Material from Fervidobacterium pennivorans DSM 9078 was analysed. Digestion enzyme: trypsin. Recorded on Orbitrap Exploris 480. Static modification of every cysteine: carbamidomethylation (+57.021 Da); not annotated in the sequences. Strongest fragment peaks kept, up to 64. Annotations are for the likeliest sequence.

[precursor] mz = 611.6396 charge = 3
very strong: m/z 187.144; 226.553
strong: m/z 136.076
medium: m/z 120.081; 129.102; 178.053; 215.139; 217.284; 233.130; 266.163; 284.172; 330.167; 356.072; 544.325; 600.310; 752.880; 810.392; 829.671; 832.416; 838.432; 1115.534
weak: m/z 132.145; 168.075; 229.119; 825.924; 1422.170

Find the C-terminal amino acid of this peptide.
Lysine, symbol K.

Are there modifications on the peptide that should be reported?
No reportable modification.

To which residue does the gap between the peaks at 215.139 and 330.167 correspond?
With a residue mass of 115.027, aspartate (D) matches the gap of 115.028.

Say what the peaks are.
284.172 is y2, 544.325 is y4, 838.432 is y6, 1115.534 is y8, 215.139 is b2, 330.167 is b3, 832.416 is b7, 129.102 is y1-18, 266.163 is y2-18, 187.144 is a2, 229.119 is internal-LD, 120.081 is imm F, 136.076 is imm Y

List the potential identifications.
{"TLDPYKNYYMFIHK": "near certain, 99%"}

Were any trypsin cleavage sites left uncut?
No cut occurred after K6, so the count is 1.

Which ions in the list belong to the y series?
y2, y4, y6 and y8.

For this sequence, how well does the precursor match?
The calculated value is m/z 611.6395, and the resulting error is +0.1 ppm.

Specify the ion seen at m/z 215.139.
The ion observed at m/z 215.139 is b2. It represents the first 2 residues (TL), charge 1+.